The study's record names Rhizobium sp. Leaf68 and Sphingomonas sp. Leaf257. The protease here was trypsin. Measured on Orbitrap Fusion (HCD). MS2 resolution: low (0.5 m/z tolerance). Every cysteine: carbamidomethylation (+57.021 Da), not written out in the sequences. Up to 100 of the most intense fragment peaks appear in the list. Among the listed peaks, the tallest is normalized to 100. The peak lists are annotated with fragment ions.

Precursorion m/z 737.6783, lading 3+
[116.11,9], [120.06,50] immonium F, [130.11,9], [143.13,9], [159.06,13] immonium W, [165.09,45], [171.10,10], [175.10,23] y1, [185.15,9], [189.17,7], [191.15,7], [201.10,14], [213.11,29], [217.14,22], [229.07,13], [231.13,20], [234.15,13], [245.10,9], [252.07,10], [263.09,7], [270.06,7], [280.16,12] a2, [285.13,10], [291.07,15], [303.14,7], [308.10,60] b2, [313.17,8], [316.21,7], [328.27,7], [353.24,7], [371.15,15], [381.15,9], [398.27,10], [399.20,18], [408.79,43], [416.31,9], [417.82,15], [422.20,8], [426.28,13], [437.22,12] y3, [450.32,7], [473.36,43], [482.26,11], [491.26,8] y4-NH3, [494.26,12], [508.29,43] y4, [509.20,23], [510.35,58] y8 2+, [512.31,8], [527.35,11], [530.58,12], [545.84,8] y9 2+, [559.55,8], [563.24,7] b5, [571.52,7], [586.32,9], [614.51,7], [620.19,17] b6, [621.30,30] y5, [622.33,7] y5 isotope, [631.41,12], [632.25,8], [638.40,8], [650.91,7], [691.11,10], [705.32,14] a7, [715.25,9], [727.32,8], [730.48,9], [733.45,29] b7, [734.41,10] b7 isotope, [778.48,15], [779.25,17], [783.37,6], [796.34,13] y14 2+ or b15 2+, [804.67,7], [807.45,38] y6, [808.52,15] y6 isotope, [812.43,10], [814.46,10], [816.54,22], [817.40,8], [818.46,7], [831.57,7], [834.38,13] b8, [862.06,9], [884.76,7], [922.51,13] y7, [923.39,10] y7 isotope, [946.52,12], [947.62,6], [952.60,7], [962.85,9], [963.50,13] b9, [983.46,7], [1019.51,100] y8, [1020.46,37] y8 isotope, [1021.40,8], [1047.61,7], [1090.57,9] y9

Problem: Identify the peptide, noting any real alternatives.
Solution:
* FCPTGGITEASAPDWLAFDR 99%

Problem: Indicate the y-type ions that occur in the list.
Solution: y1, y3, y4, y5, y6, y7, y8 and y9.

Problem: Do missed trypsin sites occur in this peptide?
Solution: No missed cleavages.